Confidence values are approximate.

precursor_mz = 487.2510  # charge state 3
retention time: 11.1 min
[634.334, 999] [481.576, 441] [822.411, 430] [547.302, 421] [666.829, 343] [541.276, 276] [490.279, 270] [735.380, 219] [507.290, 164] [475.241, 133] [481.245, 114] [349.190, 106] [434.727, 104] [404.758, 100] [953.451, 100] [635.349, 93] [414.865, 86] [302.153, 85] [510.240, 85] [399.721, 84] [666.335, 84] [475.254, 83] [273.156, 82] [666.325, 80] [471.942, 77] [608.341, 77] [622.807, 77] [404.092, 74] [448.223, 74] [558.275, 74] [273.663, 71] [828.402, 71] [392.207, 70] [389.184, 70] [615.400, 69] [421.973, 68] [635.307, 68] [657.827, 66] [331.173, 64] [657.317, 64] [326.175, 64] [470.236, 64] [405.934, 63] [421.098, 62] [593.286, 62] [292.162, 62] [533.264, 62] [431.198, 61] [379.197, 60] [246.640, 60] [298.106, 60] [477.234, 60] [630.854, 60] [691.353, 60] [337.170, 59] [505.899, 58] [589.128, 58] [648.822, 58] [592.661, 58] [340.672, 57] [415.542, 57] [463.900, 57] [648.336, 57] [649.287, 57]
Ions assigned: 490.279 is y4, 547.302 is y5, 634.334 is y6, 735.380 is y7, 822.411 is y8, 953.451 is y9, 477.234 is y9^2, 541.276 is y10^2, 622.807 is y11^2, 415.542 is y11^3, 666.325 is y12^2, 379.197 is b3, 507.290 is b4, 657.317 is y12-H2O^2, 448.223 is b8-H2O^2, 481.245 is p-H2O^3, 481.576 is p-NH3^3, 510.240 is internal SYKM
Top hit: KSYKMSTSGPRAF (firm)
PTMs: none; Elemental formula: C64H102N18O19S; Theoretical neutral mass: 1458.7289 Da; Mass error: +1.5 ppm; Bonds covered: 9 of 12; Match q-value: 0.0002; Protein match: Keratin, type II cytoskeletal 8 (Krt8, P11679); Organism: Mus musculus; Order not fixed by the main ion series: P10-F13

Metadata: The biological material was derived from Mus musculus. The sample: material: pancreas; extract: endogenous peptide extract. No protease was added before measurement. The peptides were measured on timsTOF HT.